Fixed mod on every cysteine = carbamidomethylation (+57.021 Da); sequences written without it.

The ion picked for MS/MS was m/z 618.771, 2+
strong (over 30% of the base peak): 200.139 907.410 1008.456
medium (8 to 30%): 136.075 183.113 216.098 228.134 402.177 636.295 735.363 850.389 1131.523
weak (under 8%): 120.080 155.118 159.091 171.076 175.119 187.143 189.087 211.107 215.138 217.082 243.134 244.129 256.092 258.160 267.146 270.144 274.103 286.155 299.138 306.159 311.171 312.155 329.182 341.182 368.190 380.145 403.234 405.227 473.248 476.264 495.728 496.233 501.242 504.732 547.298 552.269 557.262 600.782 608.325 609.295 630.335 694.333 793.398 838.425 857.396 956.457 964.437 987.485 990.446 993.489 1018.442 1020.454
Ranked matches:
  TDYYM[+15.9949]SWVR, probability 80%
  none of these, probability 20%
Measured neutral mass: 1235.527 Da
Assignments: 136.075 = Imm-Y; 159.091 = Imm-W; 175.119 = y1; 189.087 = a2; 217.082 = b2; 380.145 = b3; 547.298 = y4; 630.335 = y5-CH4SO; 694.333 = y5; 793.398 = y6-CH4SO; 857.396 = y6; 956.457 = y7-CH4SO; 1020.454 = y7

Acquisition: The sample derives from Homo sapiens. Conditions of this sample: strain: IM-9; material: cells; genotype: overexpression of HA-PTTG1; treatment: anti-HA immunoprecipitation (bait HA-PTTG1); extract: anti-HA agarose immunoprecipitate, SDS-PAGE gel bands. For digestion, trypsin was used. MS2 spectra: HCD, acquired on LTQ Orbitrap.